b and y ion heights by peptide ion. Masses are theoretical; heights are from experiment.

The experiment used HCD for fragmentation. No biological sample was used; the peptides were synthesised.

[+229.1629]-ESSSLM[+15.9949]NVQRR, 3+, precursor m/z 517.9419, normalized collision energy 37
166.114 2 y2++
175.119 44 y1
230.143 2 y3++
279.677 4 y4++
331.220 6 y2
336.699 9 y5++
359.213 9 b1
446.245 10 b2
459.279 7 y3
510.274 2 y8++
533.277 24 b3
558.347 4 y4
597.306 4 y10++
620.309 100 b4
672.390 6 y5
689.353 5 b10++
733.393 46 b5
880.428 4 b6
994.471 2 b7

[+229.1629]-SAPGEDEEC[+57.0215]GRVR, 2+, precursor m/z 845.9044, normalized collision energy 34
175.119 22 y1
274.187 10 y2
317.202 39 b1
388.239 74 b2
542.314 7 b4
647.341 25 y5
652.288 38 y11++
671.356 25 b5
687.807 18 y12++
709.314 8 b11++
758.849 25 b12++
776.383 15 y6
786.383 100 b6
905.426 68 y7
915.426 19 b7
1020.453 15 y8
1044.468 19 b8
1303.570 14 y11

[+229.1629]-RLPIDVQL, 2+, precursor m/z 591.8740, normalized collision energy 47
132.102 6 y1
355.250 6 b4++
386.271 19 b1
412.763 100 b5++
462.297 2 b6++
499.355 3 b2
526.327 1 b7++
709.492 4 b4
824.519 24 b5
923.588 1 b6

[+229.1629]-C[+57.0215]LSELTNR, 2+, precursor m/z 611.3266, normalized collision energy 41
175.119 60 y1
289.162 8 y2
390.201 49 b1
503.294 47 y4
590.317 28 b3
632.336 6 y5
719.368 100 y6
832.444 42 b5
933.491 7 b6

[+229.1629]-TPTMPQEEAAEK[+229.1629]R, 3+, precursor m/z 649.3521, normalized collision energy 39
175.119 31 y1
266.692 46 y2++
331.218 100 b1
366.732 5 y4++
402.250 43 y5++
466.772 28 y6++
529.318 36 b3
531.293 4 y7++
532.377 16 y2
595.322 3 y8++
643.849 82 y9++
660.359 71 b4
709.369 24 y10++
732.457 6 y4
757.412 1 b5
759.893 9 y11++
803.494 10 y5
808.419 97 y12++
885.470 7 b6
886.469 13 b12++
932.536 7 y6
1014.513 4 b7
1061.579 7 y7
1143.555 3 b8
1189.637 3 y8
1286.690 23 y9
1417.731 2 y10
1518.778 1 y11

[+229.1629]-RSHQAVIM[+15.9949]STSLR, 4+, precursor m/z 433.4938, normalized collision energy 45
175.119 32 y1
237.155 2 b2++
246.812 5 b4+++
288.203 7 y2
305.685 37 b3++
369.714 100 b4++
375.235 20 y3
386.271 3 b1
405.233 79 b5++
454.767 24 b6++
473.303 2 b2
476.283 8 y4
511.309 3 b7++
563.315 15 y5
610.362 9 b3
628.343 2 b9++
738.421 4 b4
809.458 5 b5
908.526 2 b6

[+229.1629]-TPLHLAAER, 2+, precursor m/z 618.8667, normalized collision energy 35
175.119 83 y1
304.162 3 y2
331.218 97 b1
339.710 60 b4++
348.693 9 y6++
375.199 7 y3
396.252 29 b5++
405.235 1 y7++
431.771 32 b6++
446.236 17 y4
453.761 12 y8++
467.290 16 b7++
531.811 11 b8++
541.355 33 b3
559.320 17 y5
678.414 25 b4
696.379 16 y6
791.498 8 b5
809.463 5 y7
862.535 8 b6
906.516 100 y8
933.572 6 b7
1062.615 12 b8

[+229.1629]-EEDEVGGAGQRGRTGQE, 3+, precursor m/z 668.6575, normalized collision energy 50
148.060 6 y1
276.119 1 y2
333.140 2 y3
359.213 21 b1
488.255 20 b2
530.268 1 y10++
587.290 2 y12++
590.289 2 y5
603.282 100 b3
636.824 6 y13++
647.311 11 y6
679.331 2 b11++
701.345 2 y14++
732.325 54 b4
758.859 1 y15++
803.412 3 y7
831.393 4 b5
888.415 4 b6
945.436 5 b7

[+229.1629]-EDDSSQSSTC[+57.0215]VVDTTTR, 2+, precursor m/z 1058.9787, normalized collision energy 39
175.119 21 y1
276.167 6 y2
359.213 20 b1
377.214 7 y3
474.240 35 b2
478.262 100 y4
589.267 66 b3
593.289 12 y5
676.299 12 b4
692.357 7 y6
763.331 11 b5
791.426 4 y7
891.389 15 b6
951.456 5 y8
978.421 9 b7
1052.504 5 y9
1065.453 6 b8
1139.536 7 y10
1166.501 5 b9
1226.568 9 y11
1326.532 7 b10
1354.627 3 y12
1425.600 4 b11
1441.659 4 y13
1524.669 2 b12
1528.691 13 y14
1639.695 4 b13
1643.718 4 y15
1758.745 2 y16
1942.839 1 b16

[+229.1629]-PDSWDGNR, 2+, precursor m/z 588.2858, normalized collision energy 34
175.119 25 y1
289.162 1 y2
346.183 100 y3
442.250 39 b2
461.210 3 y4
529.282 8 b3
647.290 3 y5
715.361 8 b4
734.322 33 y6
830.388 68 b5
849.349 3 y7
887.410 5 b6
1001.453 10 b7

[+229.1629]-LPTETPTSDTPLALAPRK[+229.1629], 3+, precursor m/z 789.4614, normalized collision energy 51
343.254 100 b1
350.737 1 y4++
376.276 60 y1
442.798 2 y6++
541.355 12 b3
547.866 4 y8++
598.390 2 y9++
629.430 12 y3
670.397 25 b4
700.467 7 y4
771.445 12 b5
813.551 5 y5
884.588 5 y6
997.672 3 y7
1094.725 8 y8
1171.604 1 b9
1195.772 3 y9

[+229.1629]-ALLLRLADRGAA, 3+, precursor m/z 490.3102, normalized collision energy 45
161.092 7 y2
218.114 1 y3
374.215 35 y4
398.784 16 b5++
414.291 100 b2
415.236 2 y8++
455.326 4 b6++
489.242 18 y5
490.845 6 b7++
527.375 74 b3
528.320 3 y10++
548.358 44 b8++
560.279 33 y6
584.862 4 y11++
640.460 15 b4
673.363 31 y7
1095.709 2 b8